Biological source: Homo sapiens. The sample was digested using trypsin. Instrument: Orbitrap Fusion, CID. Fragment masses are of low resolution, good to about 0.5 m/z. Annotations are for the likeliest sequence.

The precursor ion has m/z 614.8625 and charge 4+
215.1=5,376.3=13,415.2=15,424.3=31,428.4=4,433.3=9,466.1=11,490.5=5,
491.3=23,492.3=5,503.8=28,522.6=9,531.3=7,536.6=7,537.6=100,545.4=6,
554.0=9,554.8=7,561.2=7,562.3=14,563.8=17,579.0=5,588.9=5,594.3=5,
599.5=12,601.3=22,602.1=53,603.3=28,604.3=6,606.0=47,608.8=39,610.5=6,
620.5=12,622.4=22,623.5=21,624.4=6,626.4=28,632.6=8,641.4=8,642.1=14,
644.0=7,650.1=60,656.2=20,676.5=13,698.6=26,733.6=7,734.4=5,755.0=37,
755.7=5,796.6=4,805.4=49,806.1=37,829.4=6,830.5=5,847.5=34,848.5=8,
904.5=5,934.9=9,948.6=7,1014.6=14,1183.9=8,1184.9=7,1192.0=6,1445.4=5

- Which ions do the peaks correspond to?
  376.3 = y1 +K(tmt), 491.3 = y2 +D, 562.3 = y3 +A, 847.5 = y6 +PTS, 424.3 = y6^2+, 948.6 = y7 +T, 531.3 = y8^2+ +L, 606.0 = b9^2+, 642.1 = b10^2+ +A, 698.6 = b11^2+ +L, 755.0 = b12^2+ +L, 805.4 = b13^2+ +T, 904.5 = b15^2+ +PT, 545.4 = y3-NH3, 829.4 = y6-H2O, 796.6 = b13-H2O^2+, 610.5 = precursor-H2O^4+, 492.3 = y2 isotope, 848.5 = y6 isotope

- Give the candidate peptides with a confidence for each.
  (tmt)-RPLMVLGSQALLTPTSADK(tmt)
Match probability: 99%

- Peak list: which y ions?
  y1, y2, y3, y6, y7 and y8.

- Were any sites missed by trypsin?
  None were missed.

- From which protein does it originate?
  2-hydroxyacyl-CoA lyase 2 (ILVBL, A1L0T0), residues 285 to 303.

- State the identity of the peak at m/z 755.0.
  The annotation at m/z 755.0 is b12^2+, which stands for the first 12 residues (RPLMVLGSQALL), charge 2+.